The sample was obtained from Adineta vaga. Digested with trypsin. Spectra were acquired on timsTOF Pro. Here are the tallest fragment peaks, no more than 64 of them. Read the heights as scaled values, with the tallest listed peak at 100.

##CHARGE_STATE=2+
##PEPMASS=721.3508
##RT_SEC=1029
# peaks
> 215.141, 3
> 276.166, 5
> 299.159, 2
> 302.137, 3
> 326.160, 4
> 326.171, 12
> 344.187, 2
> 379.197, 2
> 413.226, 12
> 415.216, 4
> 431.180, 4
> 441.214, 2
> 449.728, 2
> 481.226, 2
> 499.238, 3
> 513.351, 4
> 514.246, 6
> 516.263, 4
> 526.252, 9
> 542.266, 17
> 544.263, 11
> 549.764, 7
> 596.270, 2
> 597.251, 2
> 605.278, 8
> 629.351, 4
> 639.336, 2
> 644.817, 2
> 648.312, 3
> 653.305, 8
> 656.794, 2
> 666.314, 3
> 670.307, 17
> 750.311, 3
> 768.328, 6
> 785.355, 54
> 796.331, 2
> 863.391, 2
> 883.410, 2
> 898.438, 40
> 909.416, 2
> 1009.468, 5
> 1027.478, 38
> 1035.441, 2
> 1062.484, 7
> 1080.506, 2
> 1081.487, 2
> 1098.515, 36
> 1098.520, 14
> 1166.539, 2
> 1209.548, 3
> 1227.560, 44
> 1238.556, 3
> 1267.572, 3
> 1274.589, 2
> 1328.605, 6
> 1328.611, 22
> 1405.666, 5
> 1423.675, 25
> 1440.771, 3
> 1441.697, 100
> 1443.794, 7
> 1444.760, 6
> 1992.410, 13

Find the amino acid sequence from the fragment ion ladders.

Precursor m/z = 721.3508, charge = 2+, neutral mass = 1440.687 Da.

y ladder, starting at 19.018 for water plus a proton, read from the C-terminus:
y2 276.166: +257.148 = a gap (could be E + K, or R + T, in either order)
y3 413.226: +137.060 = H
y4 542.266: +129.040 = E
y6 785.355: +243.089 = a gap (could be D + Q, or E + N, or G + W, in either order)
y7 898.438: +113.083 = L/I
y8 1027.478: +129.040 = E
y9 1098.520: +71.042 = A
y10 1227.560: +129.040 = E
y11 1328.605: +101.045 = T
Delta mass, final y ion to intact peptide (MH+): 113.09 = L/I

Beginning at a proton (1.007), read the b ions from the N-terminus:
b2 215.141: +214.134 = a gap (could be L/I + T, in either order)
b3 344.187: +129.046 = E
b4 415.216: +71.029 = A
b5 544.263: +129.047 = E
b 1166.539: +622.276 = an unresolved gap
b 1267.572: +101.033 = T
From the final b ion to the full peptide (MH+, water subtracted): 156.11 = R

Together the steps give LTEAEL[243.089]EHTR, with each open stretch written as its mass. Each L may be isoleucine.

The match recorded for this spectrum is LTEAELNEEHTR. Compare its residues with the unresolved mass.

NE accounts for the 243.089 gap (calc. 243.086).
Calculated mass 1440.684 Da; observed 1440.687 Da.

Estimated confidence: near certain, 99%
Peak annotations:
| m/z | ion |
|---|---|
| 215.141 | b2 |
| 276.166 | y2 |
| 302.137 | int TEA |
| 326.171 | b3-H2O |
| 344.187 | b3 |
| 413.226 | y3 |
| 415.216 | b4 |
| 431.180 | int TEAE |
| 441.214 | y7-NH3++ |
| 449.728 | y7++ |
| 514.246 | y8++ |
| 516.263 | a5 |
| 526.252 | b5-H2O |
| 542.266 | y4 |
| 544.263 | b5 |
| 549.764 | y9++ |
| 605.278 | y10-H2O++ |
| 639.336 | b6-H2O |
| 653.305 | y5-H2O |
| 768.328 | y6-NH3 |
| 785.355 | y6 |
| 883.410 | b8-NH3 |
| 898.438 | y7 |
| 1009.468 | y8-H2O |
| 1027.478 | y8 |
| 1080.506 | y9-H2O |
| 1081.487 | y9-NH3 |
| 1098.520 | y9 |
| 1166.539 | b10 |
| 1209.548 | y10-H2O |
| 1227.560 | y10 |
| 1267.572 | b11 |
| 1328.605 | y11 |
| 1441.697 | p |